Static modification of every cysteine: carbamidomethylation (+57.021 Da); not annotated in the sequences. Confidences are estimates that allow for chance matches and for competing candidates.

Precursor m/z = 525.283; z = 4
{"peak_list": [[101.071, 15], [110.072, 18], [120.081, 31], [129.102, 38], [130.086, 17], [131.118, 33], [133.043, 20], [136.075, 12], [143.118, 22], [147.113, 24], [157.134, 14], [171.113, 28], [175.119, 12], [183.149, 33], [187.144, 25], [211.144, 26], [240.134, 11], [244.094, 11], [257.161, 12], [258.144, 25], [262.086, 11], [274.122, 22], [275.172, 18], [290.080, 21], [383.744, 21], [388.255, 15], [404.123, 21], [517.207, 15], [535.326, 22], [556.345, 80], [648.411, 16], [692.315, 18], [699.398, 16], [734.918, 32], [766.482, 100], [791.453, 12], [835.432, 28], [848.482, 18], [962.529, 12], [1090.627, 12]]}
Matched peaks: 147.113 [y1 +K] | 275.172 [y2 +Q] | 388.255 [y3 +I] | 535.326 [y4 +F] | 648.411 [y5 +L] | 962.529 [y8 +DAQ] | 1090.627 [y9 +K] | 699.398 [y12(2+) +GHL] | 734.918 [y13(2+) +A] | 791.453 [y14(2+) +I] | 848.482 [y15(2+) +N] | 274.122 [b2 +LC] | 517.207 [b4 +EN] | 129.102 [y1-18] | 130.086 [y1-17] | 257.161 [y2-18] | 258.144 [y2-17] | 404.123 [int CEN] | 101.071 [immonium Q] | 110.072 [immonium H] | 120.081 [immonium F] | 133.043 [immonium C(cam)]
Suggested sequence: LCENIAGHLKDAQLFIQK (99%)
PTMs: only the fixed ones
Molecular formula: C93H152N26O27S
Bonds covered: 12 of 17
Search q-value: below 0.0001
Precursor neutral mass: 2097.103 Da
Stretches of unproven order: L1-C2, G7-L9, D11-Q13

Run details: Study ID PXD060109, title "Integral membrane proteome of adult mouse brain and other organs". The sample was obtained from Mus musculus. The digest was prepared with trypsin.